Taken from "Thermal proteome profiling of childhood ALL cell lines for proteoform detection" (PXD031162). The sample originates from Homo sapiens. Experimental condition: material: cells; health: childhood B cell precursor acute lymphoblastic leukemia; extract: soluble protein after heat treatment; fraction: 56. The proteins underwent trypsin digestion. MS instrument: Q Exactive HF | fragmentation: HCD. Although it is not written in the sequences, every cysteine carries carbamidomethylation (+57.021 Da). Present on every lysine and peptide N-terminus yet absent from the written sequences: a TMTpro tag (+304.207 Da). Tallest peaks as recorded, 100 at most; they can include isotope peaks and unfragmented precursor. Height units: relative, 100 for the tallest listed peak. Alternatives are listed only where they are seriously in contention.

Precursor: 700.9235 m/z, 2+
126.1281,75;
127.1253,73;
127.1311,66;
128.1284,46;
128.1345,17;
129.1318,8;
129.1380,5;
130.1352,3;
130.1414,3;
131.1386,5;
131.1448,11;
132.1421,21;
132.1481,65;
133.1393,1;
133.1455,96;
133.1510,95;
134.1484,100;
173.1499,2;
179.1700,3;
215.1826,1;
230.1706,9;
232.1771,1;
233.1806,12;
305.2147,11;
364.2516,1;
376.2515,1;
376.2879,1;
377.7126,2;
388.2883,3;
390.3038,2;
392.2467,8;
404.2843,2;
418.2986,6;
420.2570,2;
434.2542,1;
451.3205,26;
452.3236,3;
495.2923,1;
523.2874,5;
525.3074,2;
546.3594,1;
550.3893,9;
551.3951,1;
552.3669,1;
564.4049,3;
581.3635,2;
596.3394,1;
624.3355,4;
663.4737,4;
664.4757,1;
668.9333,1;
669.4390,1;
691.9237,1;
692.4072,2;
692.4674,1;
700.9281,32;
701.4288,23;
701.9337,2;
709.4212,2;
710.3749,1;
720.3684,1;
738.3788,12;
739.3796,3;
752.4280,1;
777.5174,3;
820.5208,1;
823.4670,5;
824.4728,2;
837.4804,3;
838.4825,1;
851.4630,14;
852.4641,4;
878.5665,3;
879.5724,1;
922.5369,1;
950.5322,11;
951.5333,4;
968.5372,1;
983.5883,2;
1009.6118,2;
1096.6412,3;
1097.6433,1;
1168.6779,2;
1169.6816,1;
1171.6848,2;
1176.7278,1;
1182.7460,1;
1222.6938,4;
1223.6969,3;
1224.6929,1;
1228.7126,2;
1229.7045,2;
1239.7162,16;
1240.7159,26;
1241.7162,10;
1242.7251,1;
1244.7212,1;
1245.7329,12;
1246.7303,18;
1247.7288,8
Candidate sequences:
1) SMTNLVK, 0.99
Modifications: only the fixed ones; Chemical formula: C49[13C]14H111N11[15N]4O17S; Calculated mass: 1399.8354 Da; Explained intensity: 83%; Protein match: Exportin-5 (XPO5, Q9HAV4); Position in protein: 401-407; Precursor neutral mass: 1399.832 Da; Specificity: one end was not made by the enzyme; Order taken from the database: none
Peak identities:
- y1+, 451.32
- y2+, 550.39
- y3+, 663.47
- y4+, 777.52
- y5+, 878.57
- y6+, 1009.61
- b1+, 392.25
- b2+, 523.29
- b3+, 624.34
- b4+, 738.38
- b5+, 851.46
- b6+, 950.53
- b4-H2O+, 720.37
- a1+, 364.25
- a2+, 495.29
- a3+, 596.34
- a5+, 823.47
- a6+, 922.54
- precursor-H2O++, 691.92
- precursor-NH3++, 692.41
- precursor++, 700.93
- whole tag, 305.21
- tag reporter, 126.13
- tag reporter, 127.13
- tag reporter, 127.13
- tag reporter, 128.13
- tag reporter, 128.13
- tag reporter, 129.13
- tag reporter, 129.14
- tag reporter, 130.14
- tag reporter, 130.14
- tag reporter, 131.14
- tag reporter, 131.14
- tag reporter, 132.14
- tag reporter, 132.15
- tag reporter, 133.14
- tag reporter, 133.15
- tag reporter, 133.15
- tag reporter, 134.15
- y1+ iso1, 452.32
- y2+ iso1, 551.40
- y3+ iso1, 664.48
- precursor++ iso1, 701.43
- precursor++ iso2, 701.93
- b4+ iso1, 739.38
- a5+ iso1, 824.47
- b5+ iso1, 852.46
- y5+ iso1, 879.57
- b6+ iso1, 951.53